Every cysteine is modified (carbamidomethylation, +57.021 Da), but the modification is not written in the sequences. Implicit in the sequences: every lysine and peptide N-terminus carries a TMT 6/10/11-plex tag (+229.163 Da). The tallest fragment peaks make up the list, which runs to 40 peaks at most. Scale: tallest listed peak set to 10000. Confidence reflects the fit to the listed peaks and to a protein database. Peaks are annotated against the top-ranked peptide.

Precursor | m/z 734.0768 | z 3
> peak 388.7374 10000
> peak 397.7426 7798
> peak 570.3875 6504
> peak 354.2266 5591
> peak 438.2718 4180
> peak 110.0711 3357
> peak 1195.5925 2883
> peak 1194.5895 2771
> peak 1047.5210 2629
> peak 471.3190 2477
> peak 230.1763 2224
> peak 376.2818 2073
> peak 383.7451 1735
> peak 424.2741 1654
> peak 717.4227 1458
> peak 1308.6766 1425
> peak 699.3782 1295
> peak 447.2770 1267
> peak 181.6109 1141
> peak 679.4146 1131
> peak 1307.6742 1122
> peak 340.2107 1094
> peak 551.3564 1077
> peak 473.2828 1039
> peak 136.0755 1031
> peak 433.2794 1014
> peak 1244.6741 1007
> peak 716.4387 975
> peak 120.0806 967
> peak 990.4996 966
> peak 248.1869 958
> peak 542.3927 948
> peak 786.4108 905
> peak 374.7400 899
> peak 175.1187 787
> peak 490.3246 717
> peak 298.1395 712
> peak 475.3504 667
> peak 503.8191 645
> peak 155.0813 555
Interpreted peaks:
175.1187,y1 +R
473.2828,y5
699.3782,y7 +PE
786.4108,y8 +S
990.4996,y10 +GF
1047.5210,y11 +G
1194.5895,y12 +F
1307.6742,y13 +I
354.2266,b5++
397.7426,b6++ +S
447.2770,b7++ +V
503.8191,b8++ +I
388.7374,b6-H2O++
438.2718,b7-H2O++
298.1395,internal-PEA
110.0711,imm. H
120.0806,imm. F
1195.5925,y12 M+1
1308.6766,y13 M+1
Call: IGAVHSVIFGGFSPEAVAGR (99%)
PTMs: only the fixed ones | Chemical formula: C98[13C]4H159N26[15N]O27 | Calculated monoisotopic mass: 2199.2003 Da | Bond coverage: 10 of 19 | Taxon: Escherichia coli | Stretches of unproven order: I1-H5, G11-F12, P14-E15, A16-G19

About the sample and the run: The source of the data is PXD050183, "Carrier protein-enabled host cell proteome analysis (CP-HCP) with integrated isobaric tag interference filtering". Sample source (organism): Escherichia coli. Protease: trypsin. The measurements used Orbitrap Fusion as the mass spectrometer and HCD for fragmentation.